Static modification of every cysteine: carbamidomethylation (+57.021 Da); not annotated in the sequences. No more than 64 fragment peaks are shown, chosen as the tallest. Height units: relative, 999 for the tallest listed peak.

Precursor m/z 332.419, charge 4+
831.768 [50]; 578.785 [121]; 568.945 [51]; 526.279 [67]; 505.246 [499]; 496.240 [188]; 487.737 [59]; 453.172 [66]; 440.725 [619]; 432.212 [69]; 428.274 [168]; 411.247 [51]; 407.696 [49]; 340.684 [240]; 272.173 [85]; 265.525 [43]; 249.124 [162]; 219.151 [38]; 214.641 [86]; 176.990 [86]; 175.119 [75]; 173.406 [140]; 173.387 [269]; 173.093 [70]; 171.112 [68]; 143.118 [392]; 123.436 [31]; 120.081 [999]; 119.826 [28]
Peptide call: AVFEAEHDRPR
Certainty: 0.99
Modifications: none | Theoretical neutral mass: 1325.6476 Da | Precursor neutral mass: 1325.647 Da | Order not fixed by the main ion series: A1-V2, A5-E6, H7-D8
Peak annotations: 175.119 (y1); 272.173 (y2); 428.274 (y3); 214.641 (y3 2+); 340.684 (y5 2+); 440.725 (y7 2+); 505.246 (y8 2+); 578.785 (y9 2+); 171.112 (b2); 411.247 (y3-NH3); 526.279 (y4-NH3); 432.212 (y7-NH3 2+); 496.240 (y8-H2O 2+); 143.118 (a2); 453.172 (int. AEHD); 120.081 (imm F)

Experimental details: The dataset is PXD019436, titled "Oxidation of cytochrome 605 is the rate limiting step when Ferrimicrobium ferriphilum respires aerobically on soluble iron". Derived from Ferrimicrobium acidiphilum DSM 19497. Conditions of this sample: run type: fraction series; strain: DSM 19497; material: cells; fraction: basic reverse phase fraction 03. enzyme=trypsin. Instrument and fragmentation method: Orbitrap Fusion, HCD.